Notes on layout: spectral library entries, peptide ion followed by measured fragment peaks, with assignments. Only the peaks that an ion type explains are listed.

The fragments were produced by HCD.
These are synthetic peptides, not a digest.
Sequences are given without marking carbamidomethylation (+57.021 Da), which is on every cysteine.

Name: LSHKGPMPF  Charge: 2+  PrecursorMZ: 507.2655
110.07 3 immonium H
120.08 4 immonium F
166.09 3 y1
173.13 3 a2
201.12 4 b2
263.14 100 y2
320.17 3 b3-H2O
338.18 7 b3
376.20 3 b7^2+
407.21 52 y7^2+
414.22 3 internal-KGPM
424.73 18 b8^2+
450.72 30 y8^2+
466.28 7 b4
498.26 21 precursor-H2O^2+
548.25 3 y5
676.35 8 y6
733.38 3 b7-H2O
751.39 60 b7
813.41 9 y7
900.44 4 y8
Assignment confidence: 99%

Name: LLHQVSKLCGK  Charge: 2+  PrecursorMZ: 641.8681
129.10 32 y1-H2O
186.12 17 y2-H2O
204.13 5 y2
346.16 10 y3-H2O
364.17 4 y3
364.23 16 b3
492.29 7 b4
528.78 100 y9^2+
585.33 10 y10^2+
591.36 11 b5
632.86 17 precursor-H2O^2+
633.36 19 precursor-NH3^2+
692.38 12 y6
791.45 12 y7
919.51 17 y8
1056.56 4 y9
Assignment confidence: 99%

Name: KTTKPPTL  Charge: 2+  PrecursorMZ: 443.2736
132.10 2 y1
212.14 3 b2-H2O
213.12 3 b2-NH3
230.15 5 b2
368.72 4 b7-H2O^2+
369.21 3 b7-NH3^2+
377.73 10 b7^2+
427.26 46 y4
434.27 57 precursor-H2O^2+
434.76 100 precursor-NH3^2+
459.29 6 b4
555.35 4 y5
656.40 24 y6
739.43 6 y7-H2O
757.45 54 y7
Assignment confidence: 99%

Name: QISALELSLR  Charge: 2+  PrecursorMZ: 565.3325
131.08 3 internal-SA-CO
159.08 3 internal-SA
175.12 9 y1
214.16 56 a2
224.14 16 b2-H2O
225.12 6 b2-NH3
242.15 11 b2
243.13 5 internal-LE
272.16 3 internal-ISA
288.20 4 y2
311.17 7 b3-H2O
312.15 16 b3-NH3
329.18 2 b3
358.21 2 y3-NH3
365.73 2 y6^2+
375.24 16 y3
382.21 6 b4-H2O
383.19 18 b4-NH3
401.20 3 internal-SALE
488.32 34 y4
496.28 5 b5-NH3
556.33 74 precursor-H2O^2+
599.35 4 y5-H2O
617.36 51 y5
624.33 2 b6-H2O
730.45 37 y6
801.48 18 y7
870.50 3 y8-H2O
888.51 100 y8
1001.60 4 y9
Assignment confidence: 99%

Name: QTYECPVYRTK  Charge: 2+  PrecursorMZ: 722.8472
136.08 1 immonium Y
202.12 1 a2
212.10 2 b2-H2O
230.11 3 b2
293.11 2 internal-YE
375.17 1 b3-H2O
376.15 1 b3-NH3
393.18 1 b3
404.26 2 y3
462.24 2 y7^2+
504.21 1 b4-H2O
505.19 2 b4-NH3
522.22 3 b4
567.32 3 y4
608.29 4 y9^2+
649.80 2 b10^2+
658.82 3 y10^2+
664.24 1 b5-H2O
682.25 1 b5
713.84 52 precursor-H2O^2+
714.34 100 precursor-NH3^2+
763.45 13 y6
923.48 7 y7
1052.52 4 y8
1215.58 5 y9
Assignment confidence: 99%